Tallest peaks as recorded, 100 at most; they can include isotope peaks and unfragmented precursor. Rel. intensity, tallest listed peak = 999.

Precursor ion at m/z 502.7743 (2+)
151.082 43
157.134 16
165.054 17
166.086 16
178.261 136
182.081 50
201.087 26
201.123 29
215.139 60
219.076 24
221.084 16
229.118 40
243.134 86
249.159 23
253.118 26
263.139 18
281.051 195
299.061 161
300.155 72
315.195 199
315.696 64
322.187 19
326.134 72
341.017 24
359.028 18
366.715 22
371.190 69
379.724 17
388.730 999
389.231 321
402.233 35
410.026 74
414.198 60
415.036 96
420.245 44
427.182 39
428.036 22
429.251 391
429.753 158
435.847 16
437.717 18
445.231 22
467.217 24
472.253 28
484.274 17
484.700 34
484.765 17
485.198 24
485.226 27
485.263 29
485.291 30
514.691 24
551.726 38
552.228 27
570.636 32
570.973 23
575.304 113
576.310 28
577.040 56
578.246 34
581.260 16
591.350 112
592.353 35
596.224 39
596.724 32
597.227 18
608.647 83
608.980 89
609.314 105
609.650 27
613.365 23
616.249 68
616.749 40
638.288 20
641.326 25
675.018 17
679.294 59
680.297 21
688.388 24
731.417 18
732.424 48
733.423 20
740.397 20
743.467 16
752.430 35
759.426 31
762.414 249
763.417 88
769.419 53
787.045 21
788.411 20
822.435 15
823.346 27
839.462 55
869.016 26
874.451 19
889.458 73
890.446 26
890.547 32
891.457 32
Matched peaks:
166.086,y1+ +F
253.118,y2+ +S
591.350,y5+ +PKL
762.414,y7+ +GN
891.457,y8+ +E
243.134,b2+ +IE
300.155,b3+ +G
414.198,b4+ +N
752.430,b7+ +PKL
839.462,b8+ +S
437.717,y8-NH3++
822.435,b8-NH3+
215.139,a2+
592.353,y5+ M+1
763.417,y7+ M+1
Candidate: IEGNPKLSF
Probability correct: 99%
Mods: none
Formula: C46H73N11O14
Calculated monoisotopic mass: 1003.5338 Da
Error: +0.2 ppm
Bonds covered: 6 of 8
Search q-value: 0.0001
Protein match: Antiviral innate immune response receptor RIG-I (RIGI, O95786)
Residues: 647-655
Stretches of unproven order: P5-L7

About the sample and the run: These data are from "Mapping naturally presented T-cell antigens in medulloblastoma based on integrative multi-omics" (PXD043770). Organism(s): Homo sapiens. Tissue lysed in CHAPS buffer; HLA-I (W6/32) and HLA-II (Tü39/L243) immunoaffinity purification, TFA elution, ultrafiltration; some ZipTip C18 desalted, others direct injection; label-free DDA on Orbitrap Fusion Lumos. Conditions of this sample: material: brain tumor tissue; clinical group: medulloblastoma; extract: HLA class I immunoprecipitation (W6/32). Data were acquired on peptides that had not been treated with a protease. Which instrument and fragmentation? Orbitrap Fusion Lumos and CID.